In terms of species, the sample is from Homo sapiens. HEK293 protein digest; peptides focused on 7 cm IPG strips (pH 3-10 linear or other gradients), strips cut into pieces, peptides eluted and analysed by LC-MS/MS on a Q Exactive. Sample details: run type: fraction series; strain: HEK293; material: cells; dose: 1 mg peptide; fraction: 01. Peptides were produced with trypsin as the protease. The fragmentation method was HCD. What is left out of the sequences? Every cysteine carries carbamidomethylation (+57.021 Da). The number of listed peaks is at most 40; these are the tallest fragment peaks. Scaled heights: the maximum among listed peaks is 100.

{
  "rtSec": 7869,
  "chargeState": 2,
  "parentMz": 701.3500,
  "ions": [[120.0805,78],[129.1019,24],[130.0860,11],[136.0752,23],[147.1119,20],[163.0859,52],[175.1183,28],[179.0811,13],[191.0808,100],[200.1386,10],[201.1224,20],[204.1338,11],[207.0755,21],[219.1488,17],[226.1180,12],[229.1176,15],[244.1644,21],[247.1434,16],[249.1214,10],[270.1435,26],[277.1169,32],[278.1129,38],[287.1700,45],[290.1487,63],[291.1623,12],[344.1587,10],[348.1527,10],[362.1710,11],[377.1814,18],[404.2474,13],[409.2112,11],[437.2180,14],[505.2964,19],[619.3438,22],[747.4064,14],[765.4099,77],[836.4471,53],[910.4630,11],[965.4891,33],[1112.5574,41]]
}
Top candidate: [Carbamyl]-FVFEAPYTLSGK
Match confidence: almost certain
Could also be: none found
Modified residues: carbamylation on the N-terminus
Formula: C67H96N14O19
Monoisotopic mass: 1400.6976 Da
Error: -8.7 ppm
Backbone bonds with an ion: 10 of 11
Measured neutral mass: 1400.685 Da
Explained peaks: 120.08 -> F immonium, 129.10 -> y1-H2O, 130.09 -> y1-NH3, 136.08 -> Y immonium, 147.11 -> y1, 163.09 -> a1, 191.08 -> b1, 201.12 -> internal LS, 204.13 -> y2, 219.15 -> internal VF-CO, 247.14 -> internal VF, 249.12 -> internal FE-CO, 277.12 -> internal FE, 290.15 -> b2, 291.16 -> y3, 344.16 -> internal PYT-H2O, 348.15 -> internal FEA, 362.17 -> internal PYT, 404.25 -> y4, 437.22 -> b3, 505.30 -> y5, 747.41 -> y7-H2O, 765.41 -> y7, 836.45 -> y8, 965.49 -> y9, 1112.56 -> y10